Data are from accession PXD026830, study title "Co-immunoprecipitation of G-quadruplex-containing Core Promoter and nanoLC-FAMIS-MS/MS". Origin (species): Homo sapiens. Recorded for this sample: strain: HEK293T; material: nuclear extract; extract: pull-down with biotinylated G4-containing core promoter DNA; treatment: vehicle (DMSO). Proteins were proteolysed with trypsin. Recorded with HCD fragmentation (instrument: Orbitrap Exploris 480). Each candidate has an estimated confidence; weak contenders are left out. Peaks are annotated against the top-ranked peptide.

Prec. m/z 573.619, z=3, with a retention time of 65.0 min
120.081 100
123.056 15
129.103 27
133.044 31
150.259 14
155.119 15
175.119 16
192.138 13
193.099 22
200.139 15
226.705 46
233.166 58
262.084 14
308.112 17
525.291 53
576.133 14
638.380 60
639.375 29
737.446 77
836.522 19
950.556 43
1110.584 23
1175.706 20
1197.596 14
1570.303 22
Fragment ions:
y1 175.12
y4 525.29
y5 638.38
y6 737.45
y7 836.52
y8 950.56
y9 1110.58
a2 233.17
internal-C(cam)T 262.08
immonium F 120.08
immonium C(cam) 133.04
Likeliest peptide: LFC(cam)TSC(cam)NVVLNHVR
Confidence: very high
Theoretical neutral mass: 1717.8392 Da
From protein: CGG triplet repeat-binding protein 1 (CGGBP1, Q9UFW8)
Order not shown by the fragments: L1-S5, N11-V13